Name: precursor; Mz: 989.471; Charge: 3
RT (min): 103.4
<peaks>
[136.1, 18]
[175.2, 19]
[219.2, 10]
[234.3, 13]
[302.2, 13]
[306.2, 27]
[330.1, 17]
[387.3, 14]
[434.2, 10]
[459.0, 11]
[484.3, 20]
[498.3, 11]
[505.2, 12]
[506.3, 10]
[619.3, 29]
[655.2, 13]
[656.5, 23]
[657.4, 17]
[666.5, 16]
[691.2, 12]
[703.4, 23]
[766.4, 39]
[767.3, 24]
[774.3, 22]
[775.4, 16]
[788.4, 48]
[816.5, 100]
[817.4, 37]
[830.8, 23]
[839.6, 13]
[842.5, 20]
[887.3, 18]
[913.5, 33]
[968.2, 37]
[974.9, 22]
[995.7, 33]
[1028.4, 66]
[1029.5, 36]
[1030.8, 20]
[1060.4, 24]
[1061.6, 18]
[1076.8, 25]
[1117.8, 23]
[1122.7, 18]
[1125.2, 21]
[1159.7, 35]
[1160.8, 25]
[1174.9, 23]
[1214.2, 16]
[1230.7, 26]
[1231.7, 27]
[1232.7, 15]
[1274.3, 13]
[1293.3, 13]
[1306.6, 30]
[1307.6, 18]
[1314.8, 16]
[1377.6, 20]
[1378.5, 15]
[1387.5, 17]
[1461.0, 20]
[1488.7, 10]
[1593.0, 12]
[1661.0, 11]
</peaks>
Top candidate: RLYVGNIPFGITEEAM[+15.9949]MDFFNAQMR (confidence 65%); else RLYVGNIPFGITEEAMM[+15.9949]DFFNAQMR (confidence 35%)
Species: Mus musculus | Precursor neutral mass: 2965.391 Da
Peaks accounted for, assuming the first: 136.1: Y immonium | 175.2: y1 | 306.2: y2 | 434.2: y3 | 505.2: y4 | 619.3: y5 | 666.5: b12 2+ | 703.4: b6 | 766.4: y6 | 767.3: y6 iso1 | 816.5: b7 | 817.4: b7 iso1 | 830.8: b15 2+ | 913.5: y7 or b8 | 1028.4: y8 | 1029.5: y8 iso1 | 1159.7: y9 | 1160.8: y9 iso1 | 1174.9: b20 2+ | 1230.7: b11 | 1231.7: b21 2+ | 1306.6: y10 | 1307.6: y10 iso1 | 1377.6: y11 | 1378.5: y11 iso1 | 1461.0: b13 | 1488.7: y12-H2O | 1661.0: b15

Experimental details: Sample: Mus musculus. The sample: strain: Swiss; material: brain synaptic membrane fraction; time: postnatal day 15; extract: immunoprecipitation, on-bead tryptic digest. The proteins had been digested by trypsin. Tandem mass spectra were obtained on Orbitrap Fusion Lumos by means of HCD fragmentation. The fragment scans are low resolution (about ±0.5 m/z).